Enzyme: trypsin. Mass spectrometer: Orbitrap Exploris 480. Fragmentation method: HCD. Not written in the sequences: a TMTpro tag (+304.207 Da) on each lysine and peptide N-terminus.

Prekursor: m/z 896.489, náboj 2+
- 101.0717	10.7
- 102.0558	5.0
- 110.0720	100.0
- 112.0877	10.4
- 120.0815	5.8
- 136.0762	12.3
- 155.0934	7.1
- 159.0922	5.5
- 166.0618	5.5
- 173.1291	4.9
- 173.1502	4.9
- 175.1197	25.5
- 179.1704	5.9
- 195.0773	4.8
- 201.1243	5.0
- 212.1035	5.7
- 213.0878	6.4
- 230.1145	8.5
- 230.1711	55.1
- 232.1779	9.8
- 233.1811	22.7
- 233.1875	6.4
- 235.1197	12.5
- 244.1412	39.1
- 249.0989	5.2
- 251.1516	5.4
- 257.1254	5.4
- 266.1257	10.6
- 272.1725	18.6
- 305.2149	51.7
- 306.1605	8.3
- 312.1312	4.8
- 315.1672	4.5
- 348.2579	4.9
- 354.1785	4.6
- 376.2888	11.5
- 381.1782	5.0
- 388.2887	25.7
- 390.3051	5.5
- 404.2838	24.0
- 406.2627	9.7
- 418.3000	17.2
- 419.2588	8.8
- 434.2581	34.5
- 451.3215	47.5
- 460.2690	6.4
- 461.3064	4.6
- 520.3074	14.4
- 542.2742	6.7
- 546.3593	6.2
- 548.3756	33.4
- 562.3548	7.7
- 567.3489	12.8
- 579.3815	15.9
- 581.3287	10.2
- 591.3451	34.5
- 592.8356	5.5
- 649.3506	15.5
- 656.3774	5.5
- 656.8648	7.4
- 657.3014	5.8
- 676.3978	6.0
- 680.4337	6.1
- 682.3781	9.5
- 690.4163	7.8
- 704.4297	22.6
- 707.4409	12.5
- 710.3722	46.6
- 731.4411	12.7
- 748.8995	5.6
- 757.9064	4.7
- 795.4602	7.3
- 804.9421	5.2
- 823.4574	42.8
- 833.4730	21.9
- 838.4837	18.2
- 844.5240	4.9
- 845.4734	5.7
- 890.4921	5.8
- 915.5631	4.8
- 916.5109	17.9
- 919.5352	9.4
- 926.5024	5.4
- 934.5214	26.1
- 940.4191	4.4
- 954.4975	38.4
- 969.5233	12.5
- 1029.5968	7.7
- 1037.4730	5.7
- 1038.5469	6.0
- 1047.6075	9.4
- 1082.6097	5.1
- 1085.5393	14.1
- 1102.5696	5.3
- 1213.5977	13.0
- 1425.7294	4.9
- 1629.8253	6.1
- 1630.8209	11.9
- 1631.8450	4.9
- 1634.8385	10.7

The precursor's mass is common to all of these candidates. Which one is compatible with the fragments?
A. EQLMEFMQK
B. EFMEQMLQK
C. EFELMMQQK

Answer C: EFELMMQQK.

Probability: 0.99
Ions assigned:
Q immonium	101.0717
E immonium	102.0558
F immonium	120.0815
intact tag	305.2149
a1	406.2627
b1	434.2581
y1	451.3215
y2-NH3	562.3548
y2	579.3815
b2	581.3287
a3	682.3781
y3-NH3	690.4163
y3	707.4409
b3	710.3722
a4	795.4602
b4	823.4574
y4	838.4837
a5	926.5024
b5	954.4975
y5	969.5233
y6	1082.6097
b6	1085.5393
b7	1213.5977